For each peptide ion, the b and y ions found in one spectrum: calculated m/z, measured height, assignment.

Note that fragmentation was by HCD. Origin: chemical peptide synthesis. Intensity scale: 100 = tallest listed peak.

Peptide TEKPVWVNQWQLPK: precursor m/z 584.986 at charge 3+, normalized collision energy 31
147.11 : 15 "y1", 231.10 : 21 "b2", 244.17 : 100 "y2", 336.20 : 2 "y5++", 357.25 : 33 "y3",
359.19 : 6 "b3", 371.20 : 22 "b6++", 420.73 : 9 "b7++", 456.25 : 2 "b4", 457.25 : 3 "y7++",
477.76 : 5 "b8++", 485.31 : 24 "y4", 541.79 : 4 "b9++", 555.31 : 28 "b5", 634.82 : 1 "b10++",
671.39 : 52 "y5", 697.88 : 1 "y11++", 698.85 : 2 "b11++", 741.39 : 81 "b6", 761.93 : 8 "y12++",
799.45 : 23 "y6", 840.46 : 19 "b7", 913.49 : 59 "y7", 954.50 : 5 "b8", 1012.56 : 9 "y8",
1082.56 : 7 "b9", 1198.64 : 2 "y9", 1268.64 : 1 "b10"

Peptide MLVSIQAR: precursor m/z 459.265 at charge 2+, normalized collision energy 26
175.12 : 1 "y1", 245.13 : 49 "b2", 246.16 : 1 "y2", 337.20 : 6 "y6++", 344.20 : 7 "b3",
374.21 : 6 "y3", 393.75 : 2 "y7++", 431.23 : 2 "b4", 487.30 : 9 "y4", 574.33 : 60 "y5",
673.40 : 100 "y6", 786.48 : 17 "y7"

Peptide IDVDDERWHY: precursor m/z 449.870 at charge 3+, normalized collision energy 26
182.08 : 12 "y1", 229.12 : 9 "b2", 319.14 : 3 "y2", 395.69 : 12 "y5++", 453.20 : 5 "y6++",
510.71 : 11 "y7++", 560.25 : 41 "y8++", 617.76 : 100 "y9++", 661.32 : 2 "y4", 790.36 : 2 "y5",
905.39 : 2 "y6", 1020.42 : 7 "y7"

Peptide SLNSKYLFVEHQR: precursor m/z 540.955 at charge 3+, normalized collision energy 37
175.12 : 38 "y1", 201.12 : 28 "b2", 220.62 : 15 "y3++", 303.18 : 23 "y2", 315.17 : 8 "b3",
334.68 : 8 "y5++", 402.20 : 7 "b4", 408.21 : 12 "y6++", 440.24 : 65 "y3", 464.75 : 5 "y7++",
530.29 : 7 "b5", 546.29 : 10 "y8++", 569.28 : 100 "y4", 610.33 : 12 "y9++", 653.85 : 12 "y10++",
668.35 : 77 "y5", 693.36 : 19 "b6", 710.87 : 10 "y11++", 806.44 : 17 "b7", 815.42 : 85 "y6",
928.50 : 60 "y7", 953.51 : 7 "b8", 1091.56 : 56 "y8", 1219.66 : 3 "y9"

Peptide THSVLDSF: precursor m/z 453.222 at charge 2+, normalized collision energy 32
166.09 : 100 "y1", 239.11 : 69 "b2", 253.12 : 29 "y2", 326.15 : 41 "b3", 425.21 : 36 "b4",
538.30 : 23 "b5", 653.33 : 30 "b6", 740.36 : 8 "b7"

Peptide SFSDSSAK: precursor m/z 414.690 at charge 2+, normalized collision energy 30
147.11 : 11 "y1", 218.15 : 12 "y2", 235.11 : 13 "b2", 305.18 : 8 "y3", 392.21 : 29 "y4",
507.24 : 10 "y5", 594.27 : 100 "y6", 741.34 : 6 "y7"

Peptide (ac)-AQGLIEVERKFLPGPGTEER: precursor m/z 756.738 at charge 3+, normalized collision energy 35
175.12 : 20 "y1", 242.11 : 36 "b2", 299.14 : 100 "b3", 304.16 : 10 "y2", 344.67 : 13 "y6++",
373.18 : 2 "y7++", 412.22 : 24 "b4", 421.70 : 25 "y8++", 433.20 : 1 "y3", 478.25 : 2 "y9++",
525.30 : 5 "b5", 534.25 : 3 "y4", 583.83 : 1 "b10++", 591.27 : 4 "y5", 654.35 : 1 "b6",
657.36 : 8 "b11++", 688.33 : 16 "y6", 693.88 : 8 "y12++", 713.91 : 5 "b12++", 745.35 : 19 "y7",
758.40 : 7 "y13++", 807.93 : 19 "y14++", 842.40 : 76 "y8", 872.45 : 44 "y15++", 929.00 : 62 "y16++",
955.48 : 8 "y9", 985.54 : 14 "y17++", 1014.05 : 49 "y18++", 1038.56 : 2 "b9", 1078.08 : 2 "y19++",
1102.55 : 4 "y10", 1166.65 : 3 "b10", 1230.65 : 3 "y11", 1313.72 : 2 "b11", 1426.81 : 5 "b12"

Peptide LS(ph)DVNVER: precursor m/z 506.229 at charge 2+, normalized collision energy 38
175.12 : 50 "y1", 281.09 : 1 "b2", 304.16 : 16 "y2", 403.23 : 24 "y3", 517.27 : 66 "y4",
616.34 : 100 "y5", 731.37 : 28 "y6", 898.37 : 3 "y7"

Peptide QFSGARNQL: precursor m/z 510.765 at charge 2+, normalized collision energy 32
132.10 : 9 "y1", 276.13 : 6 "b2", 324.17 : 2 "b6++", 363.17 : 2 "b3", 381.19 : 2 "b7++",
445.22 : 15 "b8++", 446.74 : 1 "y8++", 530.30 : 8 "y4", 601.34 : 6 "y5", 647.33 : 2 "b6",
658.36 : 28 "y6", 745.40 : 100 "y7", 761.37 : 8 "b7", 892.46 : 16 "y8"

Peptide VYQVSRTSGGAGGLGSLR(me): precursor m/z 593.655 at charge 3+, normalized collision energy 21
263.14 : 21 "b2", 280.18 : 2 "y5++", 308.69 : 1 "y6++", 337.20 : 4 "y7++", 367.20 : 1 "b6++",
372.72 : 2 "y8++", 389.25 : 4 "y3", 391.20 : 17 "b3", 401.23 : 2 "y9++", 417.73 : 2 "b7++",
429.74 : 4 "y10++", 446.27 : 35 "y4", 461.24 : 3 "b8++", 473.26 : 2 "y11++", 489.75 : 1 "b9++",
490.27 : 6 "b4", 518.26 : 7 "b10++", 523.78 : 2 "y12++", 553.78 : 19 "b11++", 559.36 : 6 "y5",
582.29 : 10 "b12++", 601.83 : 6 "y13++", 610.80 : 14 "b13++", 616.38 : 11 "y6", 645.35 : 36 "y14++",
667.35 : 16 "b14++", 673.40 : 25 "y7", 694.88 : 56 "y15++", 695.86 : 4 "b15++", 733.40 : 2 "b6",
744.44 : 3 "y8", 758.91 : 100 "y16++", 801.46 : 2 "y9", 834.45 : 1 "b7", 840.44 : 10 "y17++",
858.48 : 4 "y10", 921.48 : 2 "b8", 945.51 : 1 "y11", 978.50 : 2 "b9", 1035.52 : 2 "b10",
1106.56 : 3 "b11", 1220.60 : 4 "b13"

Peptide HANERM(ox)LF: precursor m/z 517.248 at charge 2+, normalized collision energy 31
166.09 : 20 "y1", 209.10 : 100 "b2", 279.17 : 6 "y2", 304.65 : 11 "b5++", 323.15 : 5 "b3",
378.17 : 23 "b6++", 434.71 : 18 "b7++", 452.19 : 5 "b4", 582.31 : 8 "y4", 608.29 : 6 "b5",
825.39 : 70 "y6", 896.43 : 67 "y7"

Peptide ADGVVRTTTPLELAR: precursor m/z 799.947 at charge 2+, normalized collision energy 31
175.12 : 11 "y1", 244.09 : 3 "b3", 246.16 : 1 "y2", 343.16 : 4 "b4", 359.24 : 8 "y3",
442.23 : 1 "b5", 598.33 : 2 "b6", 620.83 : 2 "b12++", 677.37 : 1 "b13++", 698.42 : 7 "y6",
706.91 : 100 "y13++", 900.51 : 3 "y8", 901.47 : 4 "b9", 1001.56 : 7 "y9", 1111.61 : 1 "b11",
1240.65 : 7 "b12", 1424.77 : 3 "b14"